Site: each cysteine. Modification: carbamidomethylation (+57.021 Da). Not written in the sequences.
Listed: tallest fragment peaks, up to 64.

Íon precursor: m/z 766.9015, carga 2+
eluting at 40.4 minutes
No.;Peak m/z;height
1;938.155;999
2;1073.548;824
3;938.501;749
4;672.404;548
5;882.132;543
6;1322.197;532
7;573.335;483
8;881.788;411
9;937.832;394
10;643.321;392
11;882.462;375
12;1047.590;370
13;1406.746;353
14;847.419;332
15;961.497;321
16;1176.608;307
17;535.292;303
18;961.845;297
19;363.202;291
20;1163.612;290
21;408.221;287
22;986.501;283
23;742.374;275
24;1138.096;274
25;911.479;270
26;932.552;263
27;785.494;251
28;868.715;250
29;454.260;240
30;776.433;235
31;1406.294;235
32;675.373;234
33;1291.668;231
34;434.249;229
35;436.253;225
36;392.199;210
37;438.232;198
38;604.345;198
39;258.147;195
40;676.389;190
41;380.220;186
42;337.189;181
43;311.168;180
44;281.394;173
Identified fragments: y5 (573.335) | y6 (672.404) | y7 (785.494) | y8 (932.552) | y9 (1047.590) | y10 (1176.608) | y11 (1291.668)
Possible peptides:
1. GALDEDFLVGLLDR: 99%
Mods: none
Monoisotopic mass: 1531.7882 Da
Share of listed intensity explained: 17%
Protein match: SEC-C motif domain protein (MXAN_5551, Q1D0Y3)
Protein's organism: Myxococcus xanthus
Residues the ladder does not order: G1-L3, G10-R14
Probable co-eluting peptide: VAAPPPAATPAAPAPAAEKPVEKPGHQVTSPFVGTFYR (5+, m/z 765.81): b5 (436.253) | b7 (604.345) | y5 (643.321) | b9 (776.433) | y9 (1073.548)

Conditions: The sample was obtained from Myxococcus xanthus. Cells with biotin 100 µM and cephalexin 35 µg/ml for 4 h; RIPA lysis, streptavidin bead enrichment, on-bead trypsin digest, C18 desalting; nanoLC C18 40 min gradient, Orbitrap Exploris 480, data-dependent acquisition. Recorded for this sample: material: cells; treatment: biotin 100 µM and cephalexin 35 µg/ml; time: 4 h; medium: 1% CTT liquid medium; extract: streptavidin enrichment of biotinylated proteins, on-bead tryptic digest. The sample was digested using trypsin. Spectra were acquired by HCD fragmentation; the instrument was Orbitrap Exploris 480.